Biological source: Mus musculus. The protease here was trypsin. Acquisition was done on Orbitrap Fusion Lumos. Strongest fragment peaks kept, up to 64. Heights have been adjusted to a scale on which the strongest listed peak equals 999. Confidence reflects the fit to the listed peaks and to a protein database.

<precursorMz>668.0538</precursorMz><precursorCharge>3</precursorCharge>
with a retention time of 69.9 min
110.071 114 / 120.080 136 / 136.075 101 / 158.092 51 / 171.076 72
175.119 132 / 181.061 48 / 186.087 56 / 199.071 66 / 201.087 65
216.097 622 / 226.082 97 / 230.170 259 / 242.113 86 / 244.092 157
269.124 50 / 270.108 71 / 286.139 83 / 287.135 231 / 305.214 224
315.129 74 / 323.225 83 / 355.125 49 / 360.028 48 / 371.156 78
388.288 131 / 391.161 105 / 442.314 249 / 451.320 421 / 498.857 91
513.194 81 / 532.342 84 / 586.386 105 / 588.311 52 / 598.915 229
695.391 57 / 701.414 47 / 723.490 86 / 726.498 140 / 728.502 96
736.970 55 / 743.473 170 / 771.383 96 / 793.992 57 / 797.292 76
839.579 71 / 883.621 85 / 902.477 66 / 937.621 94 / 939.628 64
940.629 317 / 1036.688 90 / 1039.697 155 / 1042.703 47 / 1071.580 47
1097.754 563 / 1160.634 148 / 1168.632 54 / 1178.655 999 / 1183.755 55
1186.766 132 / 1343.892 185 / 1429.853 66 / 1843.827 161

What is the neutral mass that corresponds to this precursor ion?
2001.140 Da, i.e. (m/z − 1.00728) × 3.

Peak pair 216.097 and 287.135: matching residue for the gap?
The residue mass of alanine (A) is 71.037, which matches the gap of 71.038.

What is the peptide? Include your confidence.
TNAENEFVTIK(tmtpro)K(tmtpro) (0.99)

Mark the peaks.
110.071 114 [unknown] / 120.080 136 [F immonium] / 136.075 101 [unknown] / 158.092 51 [unknown] / 171.076 72 [unknown]
175.119 132 [unknown] / 181.061 48 [unknown] / 186.087 56 [unknown] / 199.071 66 [b2-NH3+] / 201.087 65 [unknown]
216.097 622 [b2+] / 226.082 97 [unknown] / 230.170 259 [unknown] / 242.113 86 [unknown] / 244.092 157 [unknown]
269.124 50 [b3-H2O+] / 270.108 71 [b3-NH3+] / 286.139 83 [unknown] / 287.135 231 [b3+] / 305.214 224 [whole tag]
315.129 74 [int NAE] / 323.225 83 [unknown] / 355.125 49 [unknown] / 360.028 48 [unknown] / 371.156 78 [unknown]
388.288 131 [unknown] / 391.161 105 [int NEF] / 442.314 249 [y2++] / 451.320 421 [y1+] / 498.857 91 [y3++]
513.194 81 [b5-NH3+] / 532.342 84 [unknown] / 586.386 105 [unknown] / 588.311 52 [unknown] / 598.915 229 [y5++]
695.391 57 [unknown] / 701.414 47 [unknown] / 723.490 86 [unknown] / 726.498 140 [unknown] / 728.502 96 [unknown]
736.970 55 [y7++] / 743.473 170 [unknown] / 771.383 96 [unknown] / 793.992 57 [y8++] / 797.292 76 [unknown]
839.579 71 [unknown] / 883.621 85 [y2+] / 902.477 66 [unknown] / 937.621 94 [unknown] / 939.628 64 [unknown]
940.629 317 [unknown] / 1036.688 90 [unknown] / 1039.697 155 [unknown] / 1042.703 47 [unknown] / 1071.580 47 [unknown]
1097.754 563 [y4+] / 1160.634 148 [unknown] / 1168.632 54 [unknown] / 1178.655 999 [unknown] / 1183.755 55 [unknown]
1186.766 132 [unknown] / 1343.892 185 [y6+] / 1429.853 66 [unknown] / 1843.827 161 [unknown]

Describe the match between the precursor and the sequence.
Using the theoretical m/z of 668.0537, one obtains an error of +0.2 ppm.